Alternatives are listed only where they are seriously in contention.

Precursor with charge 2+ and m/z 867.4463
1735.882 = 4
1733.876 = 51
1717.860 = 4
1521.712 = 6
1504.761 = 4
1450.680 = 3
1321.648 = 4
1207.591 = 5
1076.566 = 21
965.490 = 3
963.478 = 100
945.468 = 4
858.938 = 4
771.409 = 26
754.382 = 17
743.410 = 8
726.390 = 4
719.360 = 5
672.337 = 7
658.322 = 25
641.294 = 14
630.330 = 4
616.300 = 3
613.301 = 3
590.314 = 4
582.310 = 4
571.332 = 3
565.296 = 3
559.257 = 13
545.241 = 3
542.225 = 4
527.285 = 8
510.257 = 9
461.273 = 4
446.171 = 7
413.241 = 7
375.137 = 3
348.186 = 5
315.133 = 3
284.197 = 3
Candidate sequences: {"LVAENMIPFEEINSK": "99%"}
Monoisotopic mass: 1732.8706 Da
Mass error: +4.3 ppm
Backbone bonds with an ion: 10 of 14
Protein match: Glu/Leu/Phe/Val dehydrogenase, C terminal (Fjoh_0457, A5FMS4)
Organism: Flavobacterium johnsoniae
Measured neutral mass: 1732.878 Da
Stretches of unproven order: L1-V2, P8-F9, N13-K15
Peaks accounted for: 284.197 b3, 348.186 y3, 413.241 b4, 446.171 int AENM, 461.273 y4, 510.257 b5-NH3, 527.285 b5, 590.314 y5, 616.300 int PFEEI, 630.330 a6, 641.294 b6-NH3, 658.322 b6, 719.360 y6, 743.410 a7, 754.382 b7-NH3, 771.409 b7, 858.938 p-NH3^2+, 945.468 y8-H2O, 963.478 y8, 1076.566 y9, 1207.591 y10, 1321.648 y11, 1450.680 y12, 1521.712 y13, 1733.876 p

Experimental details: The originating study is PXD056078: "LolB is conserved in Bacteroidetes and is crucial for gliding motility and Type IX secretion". Source organism: Flavobacterium johnsoniae. Proteolytic enzyme: trypsin. The experiment used timsTOF Pro as its mass spectrometer.